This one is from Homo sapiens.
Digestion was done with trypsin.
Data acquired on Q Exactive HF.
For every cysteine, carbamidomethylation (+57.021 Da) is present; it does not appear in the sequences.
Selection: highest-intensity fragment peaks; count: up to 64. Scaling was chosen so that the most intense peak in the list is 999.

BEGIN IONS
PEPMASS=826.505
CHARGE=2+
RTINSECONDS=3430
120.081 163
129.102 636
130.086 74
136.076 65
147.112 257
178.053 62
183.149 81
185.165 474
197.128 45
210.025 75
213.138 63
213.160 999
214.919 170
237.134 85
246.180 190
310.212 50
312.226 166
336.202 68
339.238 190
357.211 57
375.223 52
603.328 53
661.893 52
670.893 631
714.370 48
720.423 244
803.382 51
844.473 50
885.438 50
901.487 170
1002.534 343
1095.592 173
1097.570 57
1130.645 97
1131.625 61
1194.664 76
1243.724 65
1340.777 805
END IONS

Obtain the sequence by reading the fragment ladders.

The precursor at m/z 826.505 with charge 2+ has a neutral mass of 1650.995 Da.

y-ion ladder, read starting at the C-terminus, from H2O plus a proton (19.018):
y1 147.112: +128.094 = K
y2 246.180: +99.068 = V
y3 375.223: +129.043 = E
y5 603.328: +228.105 = a gap that could be D + L/I, or E + V, or M + P, or N + N
y7 844.473: +241.145 = a gap that could be L/I + Q
y8 901.487: +57.014 = G
y9 1002.534: +101.047 = T
y10 1130.645: +128.111 = K
y11 1243.724: +113.079 = L/I
y12 1340.777: +97.053 = P
End of the y ladder to MH+: 311.23 = a stretch that the mass alone does not identify

b series, read from the N-terminus, beginning at a proton (1.007):
b2 213.160: +212.153 = a gap that could be L/I + V
b3 312.226: +99.066 = V

These steps get as far as [gap 212.153]VPLKTG[gap 241.145][gap 228.105]EVK, leaving the gaps open. L stands for leucine or isoleucine, which have the same mass.

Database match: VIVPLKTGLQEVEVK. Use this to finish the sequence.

VI accounts for the 212.153 gap (calc. 212.152).
LQ accounts for the 241.145 gap (calc. 241.143).
EV accounts for the 228.105 gap (calc. 228.111).
Its calculated mass is 1650.992 Da, and the precursor gives 1650.995.

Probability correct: 0.99
Annotation: 213.160 is b2, 1340.777 is y12, 129.102 is y1-H2O, 670.893 is y12++, 185.165 is a2, 1002.534 is y9, 147.112 is y1, 720.423 is y13++, 339.238 is internal PLK, 246.180 is y2, 901.487 is y8, 312.226 is b3, 1130.645 is y10, 130.086 is y1-NH3, 1243.724 is y11, 357.211 is y3-H2O, 603.328 is y5, 375.223 is y3, 661.893 is y12-H2O++, 310.212 is internal IVP, 844.473 is y7, 714.370 is y6-NH3, 197.128 is internal VP